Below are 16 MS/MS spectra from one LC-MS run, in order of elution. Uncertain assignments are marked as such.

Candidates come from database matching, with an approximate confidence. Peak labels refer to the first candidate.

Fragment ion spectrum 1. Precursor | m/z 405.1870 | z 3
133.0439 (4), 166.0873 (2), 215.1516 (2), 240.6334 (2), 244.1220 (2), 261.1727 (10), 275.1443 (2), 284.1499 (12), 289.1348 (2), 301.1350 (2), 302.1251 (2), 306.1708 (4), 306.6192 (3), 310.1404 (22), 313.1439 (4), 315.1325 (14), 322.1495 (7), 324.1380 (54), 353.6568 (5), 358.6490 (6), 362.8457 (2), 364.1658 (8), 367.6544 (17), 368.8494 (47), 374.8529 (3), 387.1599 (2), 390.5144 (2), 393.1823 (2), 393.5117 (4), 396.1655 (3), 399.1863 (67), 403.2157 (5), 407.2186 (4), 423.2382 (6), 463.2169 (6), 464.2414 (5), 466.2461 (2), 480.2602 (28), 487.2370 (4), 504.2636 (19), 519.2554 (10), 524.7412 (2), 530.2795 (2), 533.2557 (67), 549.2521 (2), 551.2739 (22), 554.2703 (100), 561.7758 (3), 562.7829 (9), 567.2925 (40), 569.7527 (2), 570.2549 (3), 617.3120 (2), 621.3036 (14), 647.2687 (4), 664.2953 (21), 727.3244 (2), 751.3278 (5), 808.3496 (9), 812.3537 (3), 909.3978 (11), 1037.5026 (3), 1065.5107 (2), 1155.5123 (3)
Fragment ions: 463.2169: y7 2+; 306.1708: z2 +FR; 1037.5026: z8; 519.2554: z8 2+; 289.1348: b2 +C(+57.02)K; 909.3978: c7; 133.0439: a1; 399.1863: precursor-H2O 3+
Best candidate: C(+57.02)KEC(+57.02)DKAFR
Confidence: 75%

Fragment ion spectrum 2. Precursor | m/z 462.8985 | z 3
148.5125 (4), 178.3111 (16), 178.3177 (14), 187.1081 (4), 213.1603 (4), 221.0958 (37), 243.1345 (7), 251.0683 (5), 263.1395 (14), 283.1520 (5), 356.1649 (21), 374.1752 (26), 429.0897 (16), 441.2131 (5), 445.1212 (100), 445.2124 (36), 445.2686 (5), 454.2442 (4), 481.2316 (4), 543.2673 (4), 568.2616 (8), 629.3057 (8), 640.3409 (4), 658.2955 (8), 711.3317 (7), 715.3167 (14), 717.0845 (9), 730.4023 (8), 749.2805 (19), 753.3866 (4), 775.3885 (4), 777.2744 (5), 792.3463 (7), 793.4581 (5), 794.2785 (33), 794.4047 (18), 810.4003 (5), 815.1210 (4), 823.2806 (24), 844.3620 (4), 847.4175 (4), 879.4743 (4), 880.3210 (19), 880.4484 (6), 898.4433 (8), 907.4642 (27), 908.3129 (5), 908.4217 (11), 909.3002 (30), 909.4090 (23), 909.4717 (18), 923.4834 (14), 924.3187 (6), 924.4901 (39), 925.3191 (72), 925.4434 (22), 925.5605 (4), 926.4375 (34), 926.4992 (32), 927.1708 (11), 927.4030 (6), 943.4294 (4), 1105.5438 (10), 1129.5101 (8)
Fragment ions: 445.2686: z3 +WKK; 730.4023: z6 +GEV; 1105.5438: z9 +YPD; 283.1520: c2 +HQ; 543.2673: c4 +YP; 658.2955: c5 +D; 715.3167: c6 +G; 844.3620: c7 +E; 943.4294: c8 +V; 1129.5101: c9 +W; 629.3057: c10 2+ +K
Best candidate: HQYPDGEVWKK
Confidence: 90%
Elemental formula: C64H91N17O18 | Precursor error: +0.6 ppm | Explained intensity: 8% | From protein: Mitochondrial enolase superfamily member 1 (ENOSF1, Q7L5Y1) | Position in protein: 426-436 | Organism: Homo sapiens

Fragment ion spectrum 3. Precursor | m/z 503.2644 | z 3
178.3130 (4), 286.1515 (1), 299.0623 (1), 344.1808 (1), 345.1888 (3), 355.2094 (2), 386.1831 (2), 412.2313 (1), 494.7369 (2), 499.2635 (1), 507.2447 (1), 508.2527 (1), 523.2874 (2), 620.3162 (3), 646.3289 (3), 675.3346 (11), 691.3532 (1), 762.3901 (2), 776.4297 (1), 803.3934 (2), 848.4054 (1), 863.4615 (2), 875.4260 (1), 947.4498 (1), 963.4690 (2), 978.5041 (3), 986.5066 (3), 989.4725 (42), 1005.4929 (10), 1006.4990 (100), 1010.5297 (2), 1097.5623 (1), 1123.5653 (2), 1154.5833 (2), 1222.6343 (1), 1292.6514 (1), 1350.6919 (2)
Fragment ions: 523.2874: z5; 776.4297: z8 +VPG; 863.4615: z9 +S; 1010.5297: z10 +F; 1097.5623: z11 +S; 1154.5833: z12 +G; 355.2094: c3 +ISH; 412.2313: c4 +G; 499.2635: c5 +S; 646.3289: c6 +F; 986.5066: c10; 1123.5653: c11 +H; 1222.6343: c12 +V; 1350.6919: c14 +AG; 286.1515: y3-NH3; 1292.6514: z13+H
Best candidate: ISHGSFSVPGHVAGR
Confidence: 90%
Elemental formula: C66H102N22O19 | Precursor error: +1.5 ppm | Explained intensity: 12% | From protein: Protein FAM151A (FAM151A, Q8WW52) | Position in protein: 447-461 | Organism: Homo sapiens

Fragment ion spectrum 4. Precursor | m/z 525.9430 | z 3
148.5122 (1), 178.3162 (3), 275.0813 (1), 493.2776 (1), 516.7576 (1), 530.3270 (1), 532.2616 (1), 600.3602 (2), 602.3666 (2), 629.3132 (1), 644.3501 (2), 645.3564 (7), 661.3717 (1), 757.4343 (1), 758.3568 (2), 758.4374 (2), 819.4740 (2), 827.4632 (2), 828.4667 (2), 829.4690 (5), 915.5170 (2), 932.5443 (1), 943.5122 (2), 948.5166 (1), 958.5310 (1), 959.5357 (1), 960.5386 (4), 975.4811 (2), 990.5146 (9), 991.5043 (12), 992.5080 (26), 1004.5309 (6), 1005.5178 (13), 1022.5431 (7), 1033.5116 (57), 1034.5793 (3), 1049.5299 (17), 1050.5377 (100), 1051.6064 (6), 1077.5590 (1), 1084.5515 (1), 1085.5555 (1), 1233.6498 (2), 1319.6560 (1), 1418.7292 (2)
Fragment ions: 629.3132: z6; 758.3568: z7 +E; 1084.5515: z10 +TPK; 493.2776: c4; 819.4740: c7 +TPK; 948.5166: c8 +E; 1077.5590: c9 +E; 1233.6498: c11 +VG; 1418.7292: c13 +AN; 1085.5555: z10+H; 1319.6560: z12+H
Best candidate: LQFSTPKEEVGANR
Confidence: 90%
Elemental formula: C68H110N20O23 | Precursor error: +1.2 ppm | Explained intensity: 5% | From protein: Cadherin-related family member 2 (CDHR2, Q9BYE9) | Position in protein: 1051-1064 | Organism: Homo sapiens

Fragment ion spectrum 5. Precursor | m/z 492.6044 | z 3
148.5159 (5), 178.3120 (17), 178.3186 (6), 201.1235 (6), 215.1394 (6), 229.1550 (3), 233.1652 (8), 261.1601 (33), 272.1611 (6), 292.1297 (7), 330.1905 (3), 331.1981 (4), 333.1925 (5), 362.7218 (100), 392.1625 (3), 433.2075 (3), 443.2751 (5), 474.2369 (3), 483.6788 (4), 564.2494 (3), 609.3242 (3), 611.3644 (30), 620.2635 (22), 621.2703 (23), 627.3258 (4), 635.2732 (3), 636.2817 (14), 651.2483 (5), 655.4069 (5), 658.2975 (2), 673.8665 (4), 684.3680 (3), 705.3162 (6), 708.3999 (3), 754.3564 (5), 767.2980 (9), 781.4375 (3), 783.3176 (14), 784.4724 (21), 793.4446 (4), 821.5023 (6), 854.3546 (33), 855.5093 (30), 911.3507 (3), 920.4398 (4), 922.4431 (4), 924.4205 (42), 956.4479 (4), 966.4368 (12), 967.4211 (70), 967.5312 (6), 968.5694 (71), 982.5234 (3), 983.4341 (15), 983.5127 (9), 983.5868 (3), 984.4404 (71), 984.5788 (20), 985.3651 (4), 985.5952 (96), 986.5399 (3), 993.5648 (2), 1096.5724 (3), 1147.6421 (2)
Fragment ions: 609.3242: z5; 793.4446: z7 +LA; 993.5648: z9 +LS; 684.3680: c6; 982.5234: c9 +LAN; 1096.5724: c10 +N; 673.8665: c12 2+ +HI; 201.1235: a2
Best candidate: DLTHLSLANNHIK
Confidence: 90%
Elemental formula: C64H106N20O20 | Precursor error: +1.5 ppm | Explained intensity: 3% | From protein: Leucine-rich repeat LGI family member 2 (LGI2, Q8N0V4) | Position in protein: 134-146 | Organism: Homo sapiens

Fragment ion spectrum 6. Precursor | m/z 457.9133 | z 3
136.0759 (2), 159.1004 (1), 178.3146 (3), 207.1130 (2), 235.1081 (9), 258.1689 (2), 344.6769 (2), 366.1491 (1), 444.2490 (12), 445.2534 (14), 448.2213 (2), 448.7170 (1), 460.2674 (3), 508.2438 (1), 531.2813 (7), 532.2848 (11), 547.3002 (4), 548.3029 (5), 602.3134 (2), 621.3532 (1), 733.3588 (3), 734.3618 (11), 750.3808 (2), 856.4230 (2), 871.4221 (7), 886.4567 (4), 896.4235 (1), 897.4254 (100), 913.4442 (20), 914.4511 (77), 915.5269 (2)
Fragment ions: 621.3532: c11 2+
Best candidate: ELAADVLRAERE
Confidence: 60%

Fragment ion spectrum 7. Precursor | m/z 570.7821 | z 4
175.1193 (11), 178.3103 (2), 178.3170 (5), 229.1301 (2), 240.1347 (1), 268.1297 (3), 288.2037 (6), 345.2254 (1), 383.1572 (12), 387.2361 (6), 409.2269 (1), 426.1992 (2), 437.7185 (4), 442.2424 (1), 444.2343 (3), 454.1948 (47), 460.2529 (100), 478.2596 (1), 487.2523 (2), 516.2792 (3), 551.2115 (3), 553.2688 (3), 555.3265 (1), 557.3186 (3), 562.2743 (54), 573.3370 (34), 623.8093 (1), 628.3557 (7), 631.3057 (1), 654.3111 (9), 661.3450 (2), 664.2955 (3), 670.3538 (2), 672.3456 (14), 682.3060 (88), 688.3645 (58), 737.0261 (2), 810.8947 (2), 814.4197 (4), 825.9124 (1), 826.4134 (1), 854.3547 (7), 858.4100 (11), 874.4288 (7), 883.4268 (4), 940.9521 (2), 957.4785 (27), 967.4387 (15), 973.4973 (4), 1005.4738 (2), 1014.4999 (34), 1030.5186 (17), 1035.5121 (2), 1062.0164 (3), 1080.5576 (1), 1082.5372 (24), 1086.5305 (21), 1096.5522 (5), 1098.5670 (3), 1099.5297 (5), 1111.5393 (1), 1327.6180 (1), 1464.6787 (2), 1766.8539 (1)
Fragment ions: 175.1193: y1 +R; 288.2037: y2 +L; 661.3450: z5; 409.2269: z6 2+ +R; 623.8093: z9 2+ +EYH; 825.9124: z13 2+; 883.4268: z14 2+ +D; 387.2361: c3 +LQQ; 516.2792: c4 +E; 631.3057: c5 +D; 1035.5121: c9; 1327.6180: c11 +EY; 1464.6787: c12 +H; 810.8947: c13 2+ +R; 940.9521: c15 2+ +YP; 1005.4738: c16 2+ +E; 1062.0164: c17 2+ +L; 1766.8539: z14+H; 826.4134: z13 2+ M+1
Best candidate: LQQEDGISFEYHRYPELR
Confidence: 90%
Elemental formula: C102H150N28O32 | Precursor error: +1.0 ppm | Explained intensity: 8% | From protein: Carboxypeptidase E (CPE, P16870) | Position in protein: 43-60 | Organism: Homo sapiens

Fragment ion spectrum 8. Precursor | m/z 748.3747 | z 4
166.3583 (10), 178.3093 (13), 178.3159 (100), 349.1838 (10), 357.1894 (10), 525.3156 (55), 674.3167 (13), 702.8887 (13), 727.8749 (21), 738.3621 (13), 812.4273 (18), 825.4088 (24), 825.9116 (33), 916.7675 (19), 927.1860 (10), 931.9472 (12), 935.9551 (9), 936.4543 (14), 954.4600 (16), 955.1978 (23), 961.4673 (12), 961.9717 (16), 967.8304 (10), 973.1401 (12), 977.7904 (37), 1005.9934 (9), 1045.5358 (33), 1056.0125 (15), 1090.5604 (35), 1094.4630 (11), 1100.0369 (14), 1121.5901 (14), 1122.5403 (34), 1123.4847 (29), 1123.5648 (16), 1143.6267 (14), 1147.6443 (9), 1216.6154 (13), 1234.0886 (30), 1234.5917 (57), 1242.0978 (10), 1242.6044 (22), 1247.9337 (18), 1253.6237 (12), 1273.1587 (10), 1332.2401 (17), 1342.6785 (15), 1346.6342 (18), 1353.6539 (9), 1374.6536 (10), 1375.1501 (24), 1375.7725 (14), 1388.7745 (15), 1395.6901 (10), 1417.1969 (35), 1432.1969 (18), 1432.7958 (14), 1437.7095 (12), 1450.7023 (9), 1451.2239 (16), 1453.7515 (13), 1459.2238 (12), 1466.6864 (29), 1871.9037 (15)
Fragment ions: 1242.0978: y22 2+; 825.4088: z14 2+; 1234.0886: z22 2+; 1374.6536: z25 2+ +GHS; 916.7675: z25 3+; 954.4600: z26 3+ +I; 525.3156: c5; 812.4273: c8 +SAE; 1342.6785: c13; 961.4673: c18 2+; 1216.6154: c23 2+; 1273.1587: c24 2+ +I; 1417.1969: c26 2+ +C(+57.02)Q; 825.9116: z14 2+ M+1; 961.9717: c18 2+ M+1; 1234.5917: z22 2+ M+1; 1242.6044: y22 2+ M+1; 1375.1501: z25 2+ M+1
Best candidate: LIGHSSAEC(+57.02)ILSGNAAHWSTKPPIC(+57.02)QR
Confidence: 90%
Elemental formula: C128H204N40O39S2 | Precursor error: +1.5 ppm | Explained intensity: 34% | From protein: Complement receptor type 1 (CR1, P17927) | Position in protein: 587-613 | Organism: Homo sapiens

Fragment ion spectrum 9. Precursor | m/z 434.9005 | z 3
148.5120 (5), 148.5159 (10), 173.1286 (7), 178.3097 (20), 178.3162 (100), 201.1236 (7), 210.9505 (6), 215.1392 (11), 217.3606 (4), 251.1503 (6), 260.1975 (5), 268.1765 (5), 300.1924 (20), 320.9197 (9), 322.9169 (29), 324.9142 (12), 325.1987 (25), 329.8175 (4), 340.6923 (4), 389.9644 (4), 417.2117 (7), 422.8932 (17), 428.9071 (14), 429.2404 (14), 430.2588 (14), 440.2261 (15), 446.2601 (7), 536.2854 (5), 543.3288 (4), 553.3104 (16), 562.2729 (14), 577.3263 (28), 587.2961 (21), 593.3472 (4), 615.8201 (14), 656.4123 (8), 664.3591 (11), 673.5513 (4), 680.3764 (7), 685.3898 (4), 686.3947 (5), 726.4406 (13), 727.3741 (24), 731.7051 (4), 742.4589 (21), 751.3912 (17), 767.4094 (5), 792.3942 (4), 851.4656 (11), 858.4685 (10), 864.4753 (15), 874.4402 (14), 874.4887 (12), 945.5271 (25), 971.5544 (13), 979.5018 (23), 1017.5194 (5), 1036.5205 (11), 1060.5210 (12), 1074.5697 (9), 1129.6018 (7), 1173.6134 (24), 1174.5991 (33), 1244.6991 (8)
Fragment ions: 260.1975: y2 +IK; 593.3472: y4 +FW; 680.3764: y5 +S; 340.6923: y5 2+; 767.4094: y6 +S; 430.2588: z3 +WIK; 577.3263: z4 +F; 664.3591: z5 +S; 751.3912: z6 +S; 864.4753: z7 +I; 979.5018: z8 +D; 1036.5205: z9 +G; 251.1503: b2 +IH; 536.2854: b5 +GDI; 268.1765: c2 +IH; 325.1987: c3 +G; 440.2261: c4 +D; 553.3104: c5 +I; 727.3741: c7 +SS; 874.4402: c8 +F; 1060.5210: c9 +W; 1173.6134: c10 +I
Best candidate: IHGDISSFWIK
Confidence: 99%
Elemental formula: C62H91N15O16 | Precursor error: +2.2 ppm | Explained intensity: 34% | From protein: von Willebrand factor A domain-containing protein 7 (VWA7, Q9Y334) | Position in protein: 532-542 | Organism: Homo sapiens

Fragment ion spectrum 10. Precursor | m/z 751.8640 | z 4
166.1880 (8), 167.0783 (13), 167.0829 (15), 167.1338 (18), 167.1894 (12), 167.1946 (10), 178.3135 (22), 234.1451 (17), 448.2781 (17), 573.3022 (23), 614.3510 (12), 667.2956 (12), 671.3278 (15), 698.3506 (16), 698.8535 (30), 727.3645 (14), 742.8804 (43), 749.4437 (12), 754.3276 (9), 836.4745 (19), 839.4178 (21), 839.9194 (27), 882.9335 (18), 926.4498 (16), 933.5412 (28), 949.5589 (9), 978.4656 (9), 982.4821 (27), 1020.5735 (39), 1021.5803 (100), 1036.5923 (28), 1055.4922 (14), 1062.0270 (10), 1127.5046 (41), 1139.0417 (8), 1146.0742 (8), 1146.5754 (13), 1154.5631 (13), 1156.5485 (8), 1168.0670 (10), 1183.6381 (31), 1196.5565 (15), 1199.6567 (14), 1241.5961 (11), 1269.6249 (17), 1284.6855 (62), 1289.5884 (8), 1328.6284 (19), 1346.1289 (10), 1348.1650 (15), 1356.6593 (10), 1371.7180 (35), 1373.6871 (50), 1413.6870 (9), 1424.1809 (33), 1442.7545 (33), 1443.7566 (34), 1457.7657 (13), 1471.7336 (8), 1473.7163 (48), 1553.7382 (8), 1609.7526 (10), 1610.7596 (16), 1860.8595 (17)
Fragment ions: 614.3510: z5; 573.3022: z9 2+; 698.3506: z11 2+ +SY; 839.4178: z15 2+; 882.9335: z16 2+ +S; 926.4498: z17 2+ +S; 1062.0270: z20 2+ +AIS; 1168.0670: z22 2+ +DP; 671.3278: c5; 1154.5631: c10; 1241.5961: c11 +S; 1328.6284: c12 +S; 1553.7382: c15 +GPA; 1610.7596: c16 +G; 1860.8595: c18 +SY; 1139.0417: c21 2+ +RPY; 1196.5565: c22 2+ +D; 1289.5884: c24 2+ +EG; 1346.1289: c25 2+ +L; 1424.1809: c26 2+ +R; 1609.7526: c16-H; 839.9194: z15 2+ M+1
Best candidate: YMM(+15.99)IVDPAISSSGPAGSYRPYDEGLRR
Confidence: 50%
Close rivals: YM(+15.99)MIVDPAISSSGPAGSYRPYDEGLRR, 50%
From protein: Lysosomal alpha-glucosidase (GAA, P10253) | Position in protein: 438-464 | Organism: Homo sapiens
Probable co-eluting peptide: DSTYSLSSTLTLSK, charge 2, m/z 751.88; its peaks: 234.1451: y2; 448.2781: y4; 667.2956: b6; 749.4437: y7; 754.3276: b7; 836.4745: y8; 949.5589: y9; 1036.5923: y10; 1055.4922: b10; 1156.5485: b11; 1199.6567: y11; 1269.6249: b12; 1356.6593: b13

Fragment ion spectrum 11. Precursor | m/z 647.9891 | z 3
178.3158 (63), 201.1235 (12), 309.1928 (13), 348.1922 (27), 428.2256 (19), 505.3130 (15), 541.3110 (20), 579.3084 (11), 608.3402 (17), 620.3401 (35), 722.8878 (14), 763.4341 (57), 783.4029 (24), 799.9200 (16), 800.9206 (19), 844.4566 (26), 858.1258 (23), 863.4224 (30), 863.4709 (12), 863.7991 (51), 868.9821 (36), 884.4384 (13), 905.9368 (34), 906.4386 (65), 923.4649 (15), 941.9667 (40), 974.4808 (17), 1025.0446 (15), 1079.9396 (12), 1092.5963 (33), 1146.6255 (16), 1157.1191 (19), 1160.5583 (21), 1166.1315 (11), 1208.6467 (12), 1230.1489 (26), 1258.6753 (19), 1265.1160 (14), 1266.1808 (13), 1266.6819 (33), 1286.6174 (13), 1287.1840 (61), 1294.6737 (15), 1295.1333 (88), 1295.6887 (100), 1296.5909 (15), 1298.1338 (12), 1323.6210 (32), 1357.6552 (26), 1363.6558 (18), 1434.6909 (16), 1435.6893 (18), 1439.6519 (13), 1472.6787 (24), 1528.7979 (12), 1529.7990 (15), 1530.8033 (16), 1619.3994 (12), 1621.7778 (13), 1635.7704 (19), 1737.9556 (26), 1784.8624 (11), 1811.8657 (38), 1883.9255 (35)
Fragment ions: 974.4808: z8; 1160.5583: z9 +W; 1323.6210: z10 +Y; 309.1928: c2 +YK; 505.3130: c4 +VP; 620.3401: c5 +D; 783.4029: c6 +Y; 1357.6552: c10; 1472.6787: c11 +D; 1784.8624: c14 +LQA; 1439.6519: z11+H; 1635.7704: z13+H
Best candidate: YKVPDYWYPQDLQAR
Confidence: 90%
Elemental formula: C92H128N22O25 | Precursor error: +1.7 ppm | Explained intensity: 15% | From protein: Glutathione S-transferase theta-1 (GSTT1, P30711) | Position in protein: 78-92 | Organism: Homo sapiens

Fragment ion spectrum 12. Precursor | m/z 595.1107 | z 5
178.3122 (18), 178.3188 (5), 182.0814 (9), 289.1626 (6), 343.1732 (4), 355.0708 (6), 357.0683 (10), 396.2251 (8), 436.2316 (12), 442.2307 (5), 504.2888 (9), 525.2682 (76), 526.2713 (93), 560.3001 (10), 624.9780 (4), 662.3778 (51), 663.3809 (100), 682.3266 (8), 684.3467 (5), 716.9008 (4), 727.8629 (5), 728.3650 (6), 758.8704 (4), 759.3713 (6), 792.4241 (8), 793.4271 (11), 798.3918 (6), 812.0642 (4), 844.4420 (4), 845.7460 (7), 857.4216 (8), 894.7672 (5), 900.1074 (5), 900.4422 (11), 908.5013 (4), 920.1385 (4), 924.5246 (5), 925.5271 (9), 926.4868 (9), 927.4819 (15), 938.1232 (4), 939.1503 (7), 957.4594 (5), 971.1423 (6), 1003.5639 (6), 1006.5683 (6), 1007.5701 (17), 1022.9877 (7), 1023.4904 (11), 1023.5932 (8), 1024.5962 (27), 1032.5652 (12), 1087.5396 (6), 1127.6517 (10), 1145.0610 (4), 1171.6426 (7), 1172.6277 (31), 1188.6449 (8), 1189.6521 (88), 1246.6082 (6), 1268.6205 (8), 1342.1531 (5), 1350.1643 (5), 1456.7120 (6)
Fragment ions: 927.4819: z17 2+; 844.4420: z23 3+; 442.2307: c4; 560.3001: c10 2+; 716.9008: c13 2+ +LLS
Best candidate: TPEPRPSLSHLLSQYYGAGVARDPGFR
Confidence: 60%

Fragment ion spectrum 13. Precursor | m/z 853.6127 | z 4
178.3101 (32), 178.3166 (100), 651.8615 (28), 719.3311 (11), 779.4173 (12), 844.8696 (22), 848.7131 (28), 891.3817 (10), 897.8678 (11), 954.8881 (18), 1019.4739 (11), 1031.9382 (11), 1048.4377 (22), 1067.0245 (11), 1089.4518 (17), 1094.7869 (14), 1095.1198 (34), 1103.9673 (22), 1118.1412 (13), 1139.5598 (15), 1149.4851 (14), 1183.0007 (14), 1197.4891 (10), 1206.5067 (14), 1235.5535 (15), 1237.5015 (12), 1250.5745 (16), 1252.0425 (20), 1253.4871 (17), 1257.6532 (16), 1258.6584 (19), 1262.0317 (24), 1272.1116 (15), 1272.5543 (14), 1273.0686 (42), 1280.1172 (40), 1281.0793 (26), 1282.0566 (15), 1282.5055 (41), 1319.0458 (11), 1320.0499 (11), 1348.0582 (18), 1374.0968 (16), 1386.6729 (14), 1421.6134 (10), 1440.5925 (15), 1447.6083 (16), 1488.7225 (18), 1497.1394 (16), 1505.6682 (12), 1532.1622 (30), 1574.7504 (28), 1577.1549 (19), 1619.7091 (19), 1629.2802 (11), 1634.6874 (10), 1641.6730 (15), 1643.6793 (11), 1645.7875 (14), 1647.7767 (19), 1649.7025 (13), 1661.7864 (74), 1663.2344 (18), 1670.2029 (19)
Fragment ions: 1094.7869: y27 3+; 719.3311: z5; 891.3817: z7 +DG; 1019.4739: z8 +K; 1235.5535: z10 +SE; 1103.9673: z18 2+; 1183.0007: z20 2+ +TG; 1048.4377: c8; 1149.4851: c9 +T; 1206.5067: c10 +G; 1505.6682: c12 +LW; 1619.7091: c13 +N; 1031.9382: c17 2+; 1089.4518: c18 2+ +D; 1197.4891: c20 2+ +SE; 1319.0458: c22 2+ +KD; 1440.5925: c24 2+ +GW; 1497.1394: c25 2+ +I; 1577.1549: c26 2+ +C(+57.02); 1095.1198: y27 3+ M+1
Best candidate: ENC(+57.02)VM(+15.99)MLHTGLWNDAPC(+57.02)DSEKDGWIC(+57.02)EK
Confidence: 55%
Close rivals: ENC(+57.02)VMM(+15.99)LHTGLWNDAPC(+57.02)DSEKDGWIC(+57.02)EK, 45%
From protein: C-type lectin domain family 4 member G (CLEC4G, Q6UXB4) | Position in protein: 262-289 | Organism: Homo sapiens

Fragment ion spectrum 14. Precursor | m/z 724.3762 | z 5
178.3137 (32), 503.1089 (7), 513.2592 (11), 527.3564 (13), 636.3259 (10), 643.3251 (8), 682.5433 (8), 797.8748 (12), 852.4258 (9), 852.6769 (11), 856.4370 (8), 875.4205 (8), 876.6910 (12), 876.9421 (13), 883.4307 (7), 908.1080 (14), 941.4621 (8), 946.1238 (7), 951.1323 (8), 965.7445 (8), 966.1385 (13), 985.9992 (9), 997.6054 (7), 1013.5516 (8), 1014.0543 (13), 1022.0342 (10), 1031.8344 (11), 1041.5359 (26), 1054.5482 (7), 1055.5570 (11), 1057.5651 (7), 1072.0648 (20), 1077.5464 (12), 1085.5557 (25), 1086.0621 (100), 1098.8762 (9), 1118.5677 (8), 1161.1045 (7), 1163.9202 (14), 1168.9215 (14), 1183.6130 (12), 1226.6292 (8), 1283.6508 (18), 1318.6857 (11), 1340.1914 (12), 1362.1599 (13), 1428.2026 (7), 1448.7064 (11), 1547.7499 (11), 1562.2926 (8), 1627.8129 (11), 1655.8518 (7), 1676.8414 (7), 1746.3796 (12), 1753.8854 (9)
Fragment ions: 643.3251: y5; 636.3259: y11 2+; 951.1323: y26 3+; 941.4621: z8; 1054.5482: z9 +I; 527.3564: c5; 997.6054: c10; 1013.5516: c20 2+; 1055.5570: z9+H; 1014.0543: c20 2+ M+1
Best candidate: VLPSLGISNVFTSHADLSGISNHSNIQVSEMVHK
Confidence: 90%
Elemental formula: C157H253N45O51S | Precursor error: +3.8 ppm | Explained intensity: 13% | From protein: Plasma serine protease inhibitor (SERPINA5, P05154) | Position in protein: 317-350 | Organism: Homo sapiens

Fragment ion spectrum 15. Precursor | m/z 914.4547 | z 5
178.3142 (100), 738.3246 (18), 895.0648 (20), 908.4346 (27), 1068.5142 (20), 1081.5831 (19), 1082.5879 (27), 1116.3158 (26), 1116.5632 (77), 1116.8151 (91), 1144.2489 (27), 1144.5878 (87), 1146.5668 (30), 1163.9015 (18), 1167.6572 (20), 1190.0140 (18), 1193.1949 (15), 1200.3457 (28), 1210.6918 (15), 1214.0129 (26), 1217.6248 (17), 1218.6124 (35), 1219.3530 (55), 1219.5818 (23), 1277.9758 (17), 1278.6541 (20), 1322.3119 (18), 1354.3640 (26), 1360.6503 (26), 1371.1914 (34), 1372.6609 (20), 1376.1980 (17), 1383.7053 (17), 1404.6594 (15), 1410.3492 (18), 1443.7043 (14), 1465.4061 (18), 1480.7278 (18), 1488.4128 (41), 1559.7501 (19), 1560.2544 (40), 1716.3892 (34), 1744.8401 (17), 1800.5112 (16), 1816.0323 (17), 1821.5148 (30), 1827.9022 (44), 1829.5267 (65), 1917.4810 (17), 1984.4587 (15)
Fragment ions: 1081.5831: z9; 1217.6248: z22 2+; 1277.9758: z34 3+; 738.3246: c6; 1068.5142: c18 2+; 1146.5668: c19 2+ +R; 1360.6503: c23 2+; 1559.7501: c27 2+; 1744.8401: c31 2+; 1322.3119: c35 3+; 1082.5879: z9+H; 1560.2544: c27 2+ M+1
Best candidate: C(+57.02)FGEQVTYHNPPLLFDLSRDPSESTPLTPATEPLHDFVIK
Confidence: 60%

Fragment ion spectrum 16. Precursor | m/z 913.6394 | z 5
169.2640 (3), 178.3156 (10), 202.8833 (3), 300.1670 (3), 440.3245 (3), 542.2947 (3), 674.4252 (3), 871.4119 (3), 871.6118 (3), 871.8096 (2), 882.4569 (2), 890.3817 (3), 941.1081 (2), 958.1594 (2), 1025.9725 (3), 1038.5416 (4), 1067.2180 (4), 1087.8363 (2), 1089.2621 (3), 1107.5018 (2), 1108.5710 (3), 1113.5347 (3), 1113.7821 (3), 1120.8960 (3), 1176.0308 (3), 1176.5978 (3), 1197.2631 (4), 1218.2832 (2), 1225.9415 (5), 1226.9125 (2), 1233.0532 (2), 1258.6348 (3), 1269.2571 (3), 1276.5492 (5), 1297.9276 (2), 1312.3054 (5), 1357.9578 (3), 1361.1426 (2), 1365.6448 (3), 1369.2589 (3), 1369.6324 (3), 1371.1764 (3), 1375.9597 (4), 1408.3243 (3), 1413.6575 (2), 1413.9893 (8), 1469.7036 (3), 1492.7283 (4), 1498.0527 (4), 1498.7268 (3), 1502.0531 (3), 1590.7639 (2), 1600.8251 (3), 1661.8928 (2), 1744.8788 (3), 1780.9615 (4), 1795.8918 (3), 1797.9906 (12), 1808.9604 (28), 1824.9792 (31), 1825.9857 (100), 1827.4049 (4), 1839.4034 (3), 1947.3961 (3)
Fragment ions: 890.3817: z7; 1025.9725: z17 2+; 1107.5018: z18 2+ +Y; 1176.0308: z19 2+ +H; 1233.0532: z20 2+ +N; 941.1081: z23 3+ +DLK; 1297.9276: z32 3+; 1375.9597: z34 3+ +AY; 1413.6575: z35 3+ +L; 1371.1764: b23 2+; 440.3245: c4; 674.4252: c6 +AY; 1744.8788: c15; 1176.5978: c20 2+; 1067.2180: c27 3+; 1225.9415: c31 3+; 1408.3243: c35 3+; 1469.7036: c37 3+ +LA; 1413.9893: z35 3+ M+1
Best candidate: VLPLAYSQETVSFYEDLKNHYKDILQSC(+57.02)QTSEEC(+57.02)ELAR
Confidence: 90%
Elemental formula: C199H307N51O68S2 | Precursor error: +0.7 ppm | Explained intensity: 17% | From protein: Multiple inositol polyphosphate phosphatase 1 (MINPP1, Q9UNW1) | Position in protein: 442-479 | Organism: Homo sapiens

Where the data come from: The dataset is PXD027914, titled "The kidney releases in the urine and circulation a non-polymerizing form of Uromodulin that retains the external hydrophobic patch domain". Sample: Homo sapiens. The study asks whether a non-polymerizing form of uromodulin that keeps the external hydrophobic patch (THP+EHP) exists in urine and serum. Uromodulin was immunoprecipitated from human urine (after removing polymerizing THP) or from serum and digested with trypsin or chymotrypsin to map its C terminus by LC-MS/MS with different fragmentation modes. Conditions of this sample: method: Orbitrap Fusion Lumos, trypsin digest, EThcD. Protease: trypsin. For these spectra the fragmentation method was EThcD.